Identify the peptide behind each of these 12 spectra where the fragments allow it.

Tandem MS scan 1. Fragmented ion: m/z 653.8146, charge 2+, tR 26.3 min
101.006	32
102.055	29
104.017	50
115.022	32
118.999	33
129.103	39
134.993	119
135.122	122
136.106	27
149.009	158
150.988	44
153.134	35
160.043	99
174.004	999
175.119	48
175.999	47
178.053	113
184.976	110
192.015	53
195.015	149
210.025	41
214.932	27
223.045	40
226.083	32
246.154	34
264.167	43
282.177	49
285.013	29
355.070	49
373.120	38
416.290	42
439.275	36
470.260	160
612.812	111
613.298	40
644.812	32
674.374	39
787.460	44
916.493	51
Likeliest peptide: ENM(+15.99)ELEEK(+6.02)EK(+6.02) [0.90]
Calculated mass: 1305.6161 Da
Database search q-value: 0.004
Organism: Mus musculus
Identified fragments:
153.134 → y1+
282.177 → y2+
416.290 → y3+
674.374 → y5+
787.460 → y6+
916.493 → y7+
135.122 → y1-H2O+
136.106 → y1-NH3+
264.167 → y2-H2O+
226.083 → b2-H2O+
373.120 → b3-H2O+
102.055 → a1+
644.812 → precursor-H2O++

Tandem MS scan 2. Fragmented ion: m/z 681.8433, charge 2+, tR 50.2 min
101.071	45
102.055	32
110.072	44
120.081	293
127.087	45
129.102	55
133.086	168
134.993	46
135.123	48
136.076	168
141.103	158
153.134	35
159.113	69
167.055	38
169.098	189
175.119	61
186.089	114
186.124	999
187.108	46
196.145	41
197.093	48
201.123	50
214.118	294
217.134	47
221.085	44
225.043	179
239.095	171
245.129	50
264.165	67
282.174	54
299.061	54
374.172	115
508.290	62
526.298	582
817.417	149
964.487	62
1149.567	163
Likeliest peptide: NVGQFSGFPFEK(+6.02) [0.99]
Calculated mass: 1361.6711 Da
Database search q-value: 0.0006
Organism: Mus musculus
Identified fragments:
153.134 → y1+
282.174 → y2+
526.298 → y4+
817.417 → y7+
964.487 → y8+
1149.567 → y10+
214.118 → b2+
135.123 → y1-H2O+
264.165 → y2-H2O+
508.290 → y4-H2O+
197.093 → b2-NH3+
186.124 → a2+
186.089 → internal GQ
217.134 → internal FP-CO
245.129 → internal FP
374.172 → internal PFE
101.071 → imm(Q)
102.055 → imm(E)
120.081 → imm(F)

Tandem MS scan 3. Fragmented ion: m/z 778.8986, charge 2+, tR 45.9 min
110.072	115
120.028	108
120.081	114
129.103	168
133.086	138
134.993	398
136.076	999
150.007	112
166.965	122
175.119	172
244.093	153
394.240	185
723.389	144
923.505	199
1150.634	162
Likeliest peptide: DAGYGGLSLSIEGPSK(+6.02) [0.90]
Calculated mass: 1555.7825 Da
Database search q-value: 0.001
Organism: Mus musculus
Identified fragments:
394.240 → y4+
723.389 → y7+
923.505 → y9+
1150.634 → y12+
244.093 → b3+
136.076 → imm(Y)

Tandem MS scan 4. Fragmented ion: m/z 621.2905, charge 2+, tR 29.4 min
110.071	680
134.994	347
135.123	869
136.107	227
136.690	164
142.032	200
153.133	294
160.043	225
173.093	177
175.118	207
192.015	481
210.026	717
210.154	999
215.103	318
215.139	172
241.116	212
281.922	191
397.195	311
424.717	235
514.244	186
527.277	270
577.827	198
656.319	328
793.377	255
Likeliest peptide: VDSFHESTEGK(+6.02) [0.99]
Calculated mass: 1240.5667 Da
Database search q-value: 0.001
Organism: Mus musculus
Identified fragments:
153.133 → y1+
210.154 → y2+
527.277 → y5+
656.319 → y6+
793.377 → y7+
397.195 → y7++
514.244 → y9++
215.103 → b2+
135.123 → y1-H2O+
136.107 → y1-NH3+
110.071 → imm(H)

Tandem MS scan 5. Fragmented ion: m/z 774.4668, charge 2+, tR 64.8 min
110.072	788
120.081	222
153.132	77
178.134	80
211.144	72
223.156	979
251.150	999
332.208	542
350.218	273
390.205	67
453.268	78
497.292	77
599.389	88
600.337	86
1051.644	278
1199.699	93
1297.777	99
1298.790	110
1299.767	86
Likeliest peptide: HLVFPLLEFLSVK(+6.02) [0.75]; or something unlisted [0.25]
Identified fragments:
153.132 → y1+
599.389 → y5+
1051.644 → y9+
1297.777 → y11+
251.150 → b2+
350.218 → b3+
497.292 → b4+
332.208 → b3-H2O+
223.156 → a2+
211.144 → internal PL
390.205 → internal LEF
453.268 → internal PLLE
600.337 → internal PLLEF
110.072 → imm(H)
120.081 → imm(F)
1298.790 → y11+ isotope

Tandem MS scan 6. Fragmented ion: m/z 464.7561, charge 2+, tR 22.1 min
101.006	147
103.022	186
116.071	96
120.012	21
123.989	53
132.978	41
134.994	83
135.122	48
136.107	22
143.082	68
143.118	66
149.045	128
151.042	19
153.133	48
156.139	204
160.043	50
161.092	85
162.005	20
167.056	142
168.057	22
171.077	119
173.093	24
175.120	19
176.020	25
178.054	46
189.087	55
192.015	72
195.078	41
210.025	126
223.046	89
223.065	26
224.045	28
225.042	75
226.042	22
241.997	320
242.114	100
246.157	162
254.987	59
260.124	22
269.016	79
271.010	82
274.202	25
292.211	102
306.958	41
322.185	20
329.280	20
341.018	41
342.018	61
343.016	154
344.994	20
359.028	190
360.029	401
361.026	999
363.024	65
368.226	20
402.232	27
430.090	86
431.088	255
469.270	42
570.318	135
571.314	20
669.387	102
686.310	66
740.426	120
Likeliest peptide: STAVTTGSAK(+6.02) [0.90]
Calculated mass: 927.4969 Da
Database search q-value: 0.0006
Organism: Mus musculus
Identified fragments:
153.133 → y1+
368.226 → y4+
469.270 → y5+
570.318 → y6+
669.387 → y7+
740.426 → y8+
189.087 → b2+
260.124 → b3+
135.122 → y1-H2O+
136.107 → y1-NH3+
171.077 → b2-H2O+
242.114 → b3-H2O+
161.092 → a2+

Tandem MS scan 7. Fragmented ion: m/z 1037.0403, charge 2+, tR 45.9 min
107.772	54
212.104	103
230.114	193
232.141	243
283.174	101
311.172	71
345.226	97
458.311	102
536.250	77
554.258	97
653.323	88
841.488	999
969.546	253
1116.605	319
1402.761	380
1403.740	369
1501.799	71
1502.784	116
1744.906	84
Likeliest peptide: AGTVN(+0.98)GAVGTQFQPQSALLGR [0.95]
Calculated mass: 2072.0651 Da
Organism: Mus musculus
Identified fragments:
232.141 → y2+
345.226 → y3+
458.311 → y4+
841.488 → y8+
969.546 → y9+
1116.605 → y10+
1402.761 → y13+
1501.799 → y14+
1744.906 → y17+
230.114 → b3+
212.104 → b3-H2O+
311.172 → b4-H2O+
554.258 → b7-H2O+
653.323 → b8-H2O+

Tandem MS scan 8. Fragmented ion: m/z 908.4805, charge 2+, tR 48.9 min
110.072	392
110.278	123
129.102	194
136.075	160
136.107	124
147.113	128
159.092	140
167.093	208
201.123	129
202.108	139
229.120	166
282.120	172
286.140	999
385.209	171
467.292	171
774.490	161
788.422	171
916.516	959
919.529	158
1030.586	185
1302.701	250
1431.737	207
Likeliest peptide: ADVVESWIGEK(+6.02)ENSLK(+6.02) [0.90]
Calculated mass: 1814.9453 Da
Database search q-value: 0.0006
Organism: Mus musculus
Identified fragments:
467.292 → y4+
916.516 → y8+
1302.701 → y11+
286.140 → b3+
385.209 → b4+
136.107 → y1-NH3+
201.123 → internal SL
229.120 → internal VE
159.092 → imm(W)

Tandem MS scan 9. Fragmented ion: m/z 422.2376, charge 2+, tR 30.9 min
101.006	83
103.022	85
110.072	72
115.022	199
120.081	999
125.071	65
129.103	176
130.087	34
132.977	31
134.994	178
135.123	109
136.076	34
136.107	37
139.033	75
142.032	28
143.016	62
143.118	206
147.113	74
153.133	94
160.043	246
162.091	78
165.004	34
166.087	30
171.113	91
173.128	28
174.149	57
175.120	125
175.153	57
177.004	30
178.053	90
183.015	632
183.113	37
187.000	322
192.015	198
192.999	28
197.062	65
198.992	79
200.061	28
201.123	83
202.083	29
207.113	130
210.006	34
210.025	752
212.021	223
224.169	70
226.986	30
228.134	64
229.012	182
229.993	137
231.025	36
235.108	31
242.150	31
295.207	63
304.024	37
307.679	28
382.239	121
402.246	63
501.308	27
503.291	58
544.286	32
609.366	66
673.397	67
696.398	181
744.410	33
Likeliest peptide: FSNISAAK(+6.02) [0.90]
Calculated mass: 842.4593 Da
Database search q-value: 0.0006
Organism: Mus musculus
Identified fragments:
153.133 → y1+
224.169 → y2+
295.207 → y3+
382.239 → y4+
609.366 → y6+
696.398 → y7+
235.108 → b2+
135.123 → y1-H2O+
136.107 → y1-NH3+
183.113 → y4-NH3++
207.113 → a2+
120.081 → imm(F)

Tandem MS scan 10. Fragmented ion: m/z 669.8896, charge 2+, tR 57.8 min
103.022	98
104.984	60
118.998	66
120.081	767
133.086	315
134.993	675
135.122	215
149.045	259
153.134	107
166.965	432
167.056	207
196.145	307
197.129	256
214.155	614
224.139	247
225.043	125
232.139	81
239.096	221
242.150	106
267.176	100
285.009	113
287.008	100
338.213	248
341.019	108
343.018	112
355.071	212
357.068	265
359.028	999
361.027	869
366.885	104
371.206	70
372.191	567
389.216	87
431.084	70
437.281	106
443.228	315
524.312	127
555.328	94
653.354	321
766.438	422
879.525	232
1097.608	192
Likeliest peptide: QLFALLESVANK(+6.02) [0.99]
Calculated mass: 1337.7650 Da
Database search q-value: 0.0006
Organism: Mus musculus
Identified fragments:
153.134 → y1+
267.176 → y2+
338.213 → y3+
437.281 → y4+
524.312 → y5+
653.354 → y6+
766.438 → y7+
879.525 → y8+
242.150 → b2+
389.216 → b3+
135.122 → y1-H2O+
224.139 → b2-H2O+
371.206 → b3-H2O+
372.191 → b3-NH3+
443.228 → b4-NH3+
555.328 → b5-H2O+
214.155 → a2+
120.081 → imm(F)

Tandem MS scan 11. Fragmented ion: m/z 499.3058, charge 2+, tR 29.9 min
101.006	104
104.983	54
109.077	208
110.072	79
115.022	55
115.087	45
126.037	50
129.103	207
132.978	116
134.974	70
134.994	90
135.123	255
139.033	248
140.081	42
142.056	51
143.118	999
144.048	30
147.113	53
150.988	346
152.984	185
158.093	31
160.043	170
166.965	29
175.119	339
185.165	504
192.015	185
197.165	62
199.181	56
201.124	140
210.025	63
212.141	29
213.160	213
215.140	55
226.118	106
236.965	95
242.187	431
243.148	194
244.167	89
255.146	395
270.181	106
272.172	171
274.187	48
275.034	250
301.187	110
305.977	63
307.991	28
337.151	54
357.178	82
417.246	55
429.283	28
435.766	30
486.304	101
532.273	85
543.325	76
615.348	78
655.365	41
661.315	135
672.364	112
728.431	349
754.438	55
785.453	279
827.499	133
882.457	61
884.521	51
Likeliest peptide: IVIENK(+57.02)PK [0.60]; or (+57.02)-IVIENKPK [0.10]; or IVIE(+57.02)NKPK [0.05]; or something unlisted [0.25]
Identified fragments, taking the likeliest candidate:
147.113 → y1+
244.167 → y2+
429.283 → y3+
543.325 → y4+
672.364 → y5+
785.453 → y6+
884.521 → y7+
213.160 → b2+
754.438 → b6+
129.103 → y1-H2O+
417.246 → b7-H2O++
185.165 → a2+

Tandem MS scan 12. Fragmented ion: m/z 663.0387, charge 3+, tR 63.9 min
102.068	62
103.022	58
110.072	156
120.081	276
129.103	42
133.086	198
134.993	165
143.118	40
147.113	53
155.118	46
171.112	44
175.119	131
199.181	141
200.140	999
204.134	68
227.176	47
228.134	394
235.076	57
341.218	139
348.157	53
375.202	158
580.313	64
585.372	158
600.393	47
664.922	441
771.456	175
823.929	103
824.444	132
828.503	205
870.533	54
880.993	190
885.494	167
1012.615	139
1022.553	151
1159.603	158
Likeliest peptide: (+57.02)-GLLINFIHHNWPSLLR [0.70]; or something unlisted [0.30]
Identified fragments:
175.119 → y1+
585.372 → y5+
771.456 → y6+
885.494 → y7+
1022.553 → y8+
1159.603 → y9+
580.313 → y9++
228.134 → b2+
341.218 → b3+
828.503 → b7+
200.140 → a2+
199.181 → internal LL-CO
227.176 → internal LL
375.202 → internal INF
110.072 → imm(H)
120.081 → imm(F)

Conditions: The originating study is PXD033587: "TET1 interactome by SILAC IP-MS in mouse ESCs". The sample comes from Mus musculus. The study asks whether TET1 has catalytic activity-independent functions at bivalent genes in mouse embryonic stem cells by mapping its protein interactome. FLAG-tagged TET1 immunoprecipitates were compared with empty-vector immunoprecipitates by SILAC, in two label-swapped biological replicates. Experimental condition: material: embryonic stem cells; silac mix: Tet1 FLAG IP (light) vs empty vector IP (heavy). The protease here was trypsin. The instrument was LTQ Orbitrap Velos, and the fragmentation method was HCD.